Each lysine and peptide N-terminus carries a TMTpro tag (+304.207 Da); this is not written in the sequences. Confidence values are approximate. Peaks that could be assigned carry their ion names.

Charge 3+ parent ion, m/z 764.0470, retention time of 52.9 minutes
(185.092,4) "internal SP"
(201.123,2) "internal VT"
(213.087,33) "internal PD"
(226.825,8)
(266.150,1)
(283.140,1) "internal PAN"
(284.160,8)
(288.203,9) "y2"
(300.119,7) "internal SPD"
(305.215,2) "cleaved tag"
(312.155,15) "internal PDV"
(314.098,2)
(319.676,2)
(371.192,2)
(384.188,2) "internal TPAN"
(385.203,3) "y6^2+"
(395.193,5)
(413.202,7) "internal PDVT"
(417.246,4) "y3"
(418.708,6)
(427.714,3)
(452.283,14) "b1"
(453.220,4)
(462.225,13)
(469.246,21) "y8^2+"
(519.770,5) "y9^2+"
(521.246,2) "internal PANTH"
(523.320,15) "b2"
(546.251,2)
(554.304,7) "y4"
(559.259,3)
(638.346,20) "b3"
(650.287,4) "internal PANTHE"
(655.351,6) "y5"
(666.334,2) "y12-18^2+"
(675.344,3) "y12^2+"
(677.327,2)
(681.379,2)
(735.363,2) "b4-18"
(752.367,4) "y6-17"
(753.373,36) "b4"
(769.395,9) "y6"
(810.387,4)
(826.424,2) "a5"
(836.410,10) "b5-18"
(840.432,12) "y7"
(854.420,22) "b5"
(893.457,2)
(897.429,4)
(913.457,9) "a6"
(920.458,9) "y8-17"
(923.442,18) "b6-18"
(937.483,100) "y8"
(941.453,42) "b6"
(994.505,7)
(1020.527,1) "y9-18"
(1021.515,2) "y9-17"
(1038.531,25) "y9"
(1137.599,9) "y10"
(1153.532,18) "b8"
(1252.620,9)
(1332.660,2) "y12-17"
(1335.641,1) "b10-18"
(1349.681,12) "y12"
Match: FADDTSPDVTPANTHELR
Assignment confidence: 99%
Molecular formula: C92[13C]7H153N25[15N]2O35
Monoisotopic mass: 2289.1198 Da
Error: -0.3 ppm
Observed mass: 2289.119 Da

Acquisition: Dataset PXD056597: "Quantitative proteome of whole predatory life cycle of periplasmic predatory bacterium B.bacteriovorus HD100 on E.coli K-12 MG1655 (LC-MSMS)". The sample was obtained from Bdellovibrio bacteriovorus HD100. Sample conditions: strain: HD100 and K-12 MG1655; material: cell pellet; genotype: wild type; medium: Ca/HEPES buffer. The protein sample was treated with trypsin for digestion. Recorded on Orbitrap Fusion Lumos.